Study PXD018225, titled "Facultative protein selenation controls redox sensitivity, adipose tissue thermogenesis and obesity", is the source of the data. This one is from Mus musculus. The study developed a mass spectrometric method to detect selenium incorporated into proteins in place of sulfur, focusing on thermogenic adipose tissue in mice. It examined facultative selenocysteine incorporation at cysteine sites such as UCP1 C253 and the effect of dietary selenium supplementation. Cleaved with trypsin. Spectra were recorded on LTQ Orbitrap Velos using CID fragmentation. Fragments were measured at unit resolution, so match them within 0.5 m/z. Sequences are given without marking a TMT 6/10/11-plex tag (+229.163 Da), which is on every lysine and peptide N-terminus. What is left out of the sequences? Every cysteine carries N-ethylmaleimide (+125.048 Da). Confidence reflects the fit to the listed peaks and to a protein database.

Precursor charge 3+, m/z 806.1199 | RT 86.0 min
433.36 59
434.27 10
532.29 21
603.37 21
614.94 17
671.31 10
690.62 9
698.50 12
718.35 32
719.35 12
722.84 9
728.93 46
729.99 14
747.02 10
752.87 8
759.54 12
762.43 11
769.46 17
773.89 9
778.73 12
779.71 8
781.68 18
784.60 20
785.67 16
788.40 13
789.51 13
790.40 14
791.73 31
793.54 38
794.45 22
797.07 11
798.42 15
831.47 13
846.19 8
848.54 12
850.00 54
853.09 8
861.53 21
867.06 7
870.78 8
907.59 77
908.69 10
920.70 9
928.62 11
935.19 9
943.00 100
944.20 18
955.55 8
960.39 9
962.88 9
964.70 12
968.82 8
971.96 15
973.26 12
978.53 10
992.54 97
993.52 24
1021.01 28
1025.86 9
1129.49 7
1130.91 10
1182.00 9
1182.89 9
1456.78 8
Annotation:
433.36,y2+
532.29,y3+
603.37,y4+
718.35,y5+
831.47,y6+
960.39,y7+
614.94,b8++
671.31,b9++
1456.78,b10+
728.93,b10++
793.54,b11++
850.00,b12++
907.59,b13++
943.00,b14++
992.54,b15++
1021.01,b16++
784.60,b11-H2O++
434.27,y2+ isotope
719.35,y5+ isotope
Interpretation: ARAPCIVYIDEIDAVGK (0.99)
Chemical formula: C103[13C]8H180N24[15N]2O31S; Calculated mass: 2415.3238 Da; Precursor mass error: +5.8 ppm; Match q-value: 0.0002; Species: Mus musculus; Order taken from the database: A1-Y8